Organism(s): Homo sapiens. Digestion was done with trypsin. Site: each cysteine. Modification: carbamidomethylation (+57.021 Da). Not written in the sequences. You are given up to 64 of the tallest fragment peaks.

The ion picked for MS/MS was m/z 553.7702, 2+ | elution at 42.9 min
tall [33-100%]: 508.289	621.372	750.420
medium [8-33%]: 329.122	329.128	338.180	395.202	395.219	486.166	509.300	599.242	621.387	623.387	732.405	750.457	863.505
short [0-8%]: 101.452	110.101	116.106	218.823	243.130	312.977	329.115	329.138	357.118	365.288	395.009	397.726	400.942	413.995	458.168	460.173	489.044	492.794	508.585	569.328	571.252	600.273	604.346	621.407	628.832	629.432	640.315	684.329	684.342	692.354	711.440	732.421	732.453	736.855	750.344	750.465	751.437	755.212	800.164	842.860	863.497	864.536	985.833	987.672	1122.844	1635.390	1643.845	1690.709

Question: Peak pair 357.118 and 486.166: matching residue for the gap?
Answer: Measured gap 129.048 versus residue mass 129.043: a match to glutamate (E).

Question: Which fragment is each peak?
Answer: 338.180 y2 +YR; 395.202 y3 +G; 508.289 y4 +L; 621.372 y5 +L; 750.420 y6 +E; 863.497 y7 +L; 357.118 b2 +Y(+79.97)L; 486.166 b3 +E; 599.242 b4 +L; 604.346 y5-NH3; 732.405 y6-H2O; 329.128 a2; 458.168 a3; 571.252 a4

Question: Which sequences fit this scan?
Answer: Y(+79.97)LELLGYR (very strong)

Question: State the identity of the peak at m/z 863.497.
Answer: m/z 863.497 is assigned as y7, that is, the last 7 residues (LELLGYR), charge 1+.

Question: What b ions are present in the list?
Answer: b2, b3 and b4.